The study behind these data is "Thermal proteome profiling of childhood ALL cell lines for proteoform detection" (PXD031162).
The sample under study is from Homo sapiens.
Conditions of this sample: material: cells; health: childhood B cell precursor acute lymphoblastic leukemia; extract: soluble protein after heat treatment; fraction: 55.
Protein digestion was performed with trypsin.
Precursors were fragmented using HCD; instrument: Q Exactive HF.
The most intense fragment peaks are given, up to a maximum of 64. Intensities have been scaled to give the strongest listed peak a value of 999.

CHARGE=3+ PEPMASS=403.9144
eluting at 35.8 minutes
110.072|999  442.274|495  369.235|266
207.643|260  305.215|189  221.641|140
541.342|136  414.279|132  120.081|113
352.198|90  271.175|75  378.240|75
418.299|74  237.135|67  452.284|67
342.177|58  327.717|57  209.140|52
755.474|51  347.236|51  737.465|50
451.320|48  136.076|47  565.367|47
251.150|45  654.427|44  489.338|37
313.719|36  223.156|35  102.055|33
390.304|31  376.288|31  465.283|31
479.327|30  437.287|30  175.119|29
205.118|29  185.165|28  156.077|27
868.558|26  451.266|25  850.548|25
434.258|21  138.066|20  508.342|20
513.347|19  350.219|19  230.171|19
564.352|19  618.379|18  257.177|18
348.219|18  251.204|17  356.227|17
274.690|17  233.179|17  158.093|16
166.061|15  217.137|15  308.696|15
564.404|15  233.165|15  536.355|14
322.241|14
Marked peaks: 110.072 [imm H]; 205.118 [y2]; 209.140 [internal-HV-CO]; 221.641 [b1++]; 223.156 [internal-LH-CO]; 237.135 [internal-HV]; 251.150 [internal-LH]; 271.175 [b2++]; 305.215 [cleaved tag]; 327.717 [b3++]; 342.177 [y3]; 350.219 [internal-LHV]; 352.198 [internal-TLH]; 369.235 [b4-H2O++]; 378.240 [b4++]; 414.279 [a1]; 442.274 [b1]; 451.266 [internal-TLHV]; 465.283 [internal-ITLH]; 513.347 [a2]; 541.342 [b2]; 654.427 [b3]; 737.465 [b4-H2O]; 755.474 [b4]; 850.548 [b5-H2O]; 868.558 [b5]
Putative IDs:
  (tmtpro)-HVITLHVS (prob. 0.95)
PTMs: a TMTpro tag on the N-terminus; Formula: C49[13C]7H93N13[15N]2O14; Explained intensity: 70%; Backbone bonds with an ion: 6 of 7; Protein: DNA replication licensing factor MCM5 (MCM5, P33992); Residues: 535-542; Taxon: Homo sapiens; Specificity: one end was not made by the enzyme